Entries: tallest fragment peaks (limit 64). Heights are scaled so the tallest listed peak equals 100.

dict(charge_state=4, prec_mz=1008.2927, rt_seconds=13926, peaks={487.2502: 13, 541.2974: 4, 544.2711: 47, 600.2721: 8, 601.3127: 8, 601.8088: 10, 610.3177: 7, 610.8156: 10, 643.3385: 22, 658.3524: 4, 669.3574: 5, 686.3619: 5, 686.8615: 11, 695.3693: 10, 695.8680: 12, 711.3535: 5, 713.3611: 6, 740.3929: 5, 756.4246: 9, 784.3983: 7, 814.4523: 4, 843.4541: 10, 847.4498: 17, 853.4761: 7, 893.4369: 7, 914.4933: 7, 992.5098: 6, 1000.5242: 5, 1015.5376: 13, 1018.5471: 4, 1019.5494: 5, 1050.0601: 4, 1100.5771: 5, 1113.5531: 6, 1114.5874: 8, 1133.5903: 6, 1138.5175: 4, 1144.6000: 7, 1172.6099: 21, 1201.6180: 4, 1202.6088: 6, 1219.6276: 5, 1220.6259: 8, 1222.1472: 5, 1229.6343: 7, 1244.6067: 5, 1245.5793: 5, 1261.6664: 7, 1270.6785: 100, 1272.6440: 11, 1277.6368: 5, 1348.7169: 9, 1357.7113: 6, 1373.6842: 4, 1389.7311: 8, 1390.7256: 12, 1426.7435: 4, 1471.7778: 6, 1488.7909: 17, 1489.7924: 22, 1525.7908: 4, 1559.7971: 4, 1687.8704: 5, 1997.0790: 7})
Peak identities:
487.25: y5
544.27: y6
643.34: y7
756.42: y8
843.45: y9
914.49: y10
1015.54: y11
1229.63: y13
1357.71: y14
1559.80: y16
1687.87: y17
1000.52: y20(2+)
1050.06: y21(2+)
1100.58: y22(2+)
1172.61: y24(2+)
1222.15: y25(2+)
847.45: y26(3+)
1348.72: y28(2+)
1018.55: b9
1219.63: b11
610.32: b11(2+)
1389.73: b13
695.37: b13(2+)
1488.79: b14
1114.59: b22(2+)
1270.68: b25(2+)
1201.62: b11-18
1202.61: b11-17
601.31: b11-18(2+)
601.81: b11-17(2+)
658.35: b12-17(2+)
686.36: b13-18(2+)
686.86: b13-17(2+)
1471.78: b14-17
1261.67: b25-18(2+)
541.30: PVGSTV internal
610.82: b11(2+) iso1
695.87: b13(2+) iso1
1019.55: b9 iso1
1220.63: b11 iso1
1390.73: b13 iso1
1489.79: b14 iso1
Likeliest peptide: VLNGLKETYNSLGVPVGSTVQAIQAMKDVTASLVGPDAGK isolated at M+2 - fairly confident / VLN(deam)GLKETYNSLGVPVGSTVQAIQAMKDVTASLVGPDAGK isolated at M+1 - doubtful
PTMs: none | Share of listed intensity explained: 80% | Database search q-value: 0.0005 | Order not shown by the fragments: V1-Y9, N10-S11, G17-S18, Q21-A22, D28-V29, P36-K40

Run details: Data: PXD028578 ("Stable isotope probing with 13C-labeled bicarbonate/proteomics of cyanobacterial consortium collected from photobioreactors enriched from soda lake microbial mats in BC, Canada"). The sample: organism: cyanobacterial consortium (Candidatus Phormidium alkaliphilum with heterotrophic bacteria); material: cell pellet; treatment: 13C-bicarbonate (2% 13C); setting: stirred photobioreactor, 16:8 h light:dark. The protease used was trypsin. Note that the data were acquired on Q Exactive with HCD fragmentation.